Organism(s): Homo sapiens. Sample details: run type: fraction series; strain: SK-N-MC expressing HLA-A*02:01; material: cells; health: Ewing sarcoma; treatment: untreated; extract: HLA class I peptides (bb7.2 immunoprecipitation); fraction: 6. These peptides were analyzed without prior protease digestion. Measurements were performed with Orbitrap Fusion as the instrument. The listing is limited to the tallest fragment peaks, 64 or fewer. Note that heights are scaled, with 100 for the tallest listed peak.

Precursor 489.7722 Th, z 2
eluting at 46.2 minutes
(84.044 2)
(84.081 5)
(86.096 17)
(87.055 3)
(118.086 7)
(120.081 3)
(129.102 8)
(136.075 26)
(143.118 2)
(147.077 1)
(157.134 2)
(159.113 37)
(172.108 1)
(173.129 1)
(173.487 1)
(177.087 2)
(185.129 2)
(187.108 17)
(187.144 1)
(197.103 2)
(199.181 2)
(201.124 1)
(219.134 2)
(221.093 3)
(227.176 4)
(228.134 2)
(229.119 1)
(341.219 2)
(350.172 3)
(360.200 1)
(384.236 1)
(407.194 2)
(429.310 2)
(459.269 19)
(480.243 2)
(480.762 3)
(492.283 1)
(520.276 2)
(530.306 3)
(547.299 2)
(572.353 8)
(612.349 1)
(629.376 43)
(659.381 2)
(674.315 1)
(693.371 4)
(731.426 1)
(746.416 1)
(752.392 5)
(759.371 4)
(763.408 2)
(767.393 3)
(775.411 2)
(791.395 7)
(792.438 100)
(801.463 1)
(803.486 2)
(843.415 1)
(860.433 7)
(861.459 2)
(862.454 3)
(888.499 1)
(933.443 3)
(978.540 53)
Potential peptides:
* SVYGLGRQV (prob. 99%)
Modifications: none
Molecular formula: C43H71N13O13
Theoretical neutral mass: 977.5294 Da
Precursor mass error: +0.4 ppm
Bonds covered: 5 of 8
Observed mass: 977.530 Da
Order not shown by the fragments: S1-V2, G6-Q8
Labelled peaks: 84.044 Q-NH3 immonium; 86.096 L/I immonium; 118.086 y1; 136.075 Y immonium; 159.113 a2; 187.108 b2; 221.093 int YG; 228.134 y2-H2O; 229.119 y2-NH3; 350.172 b3; 384.236 y3-H2O; 407.194 b4; 459.269 y4; 492.283 a5; 520.276 b5; 572.353 y5; 612.349 y6-NH3; 629.376 y6; 775.411 y7-NH3; 792.438 y7; 861.459 b8; 978.540 p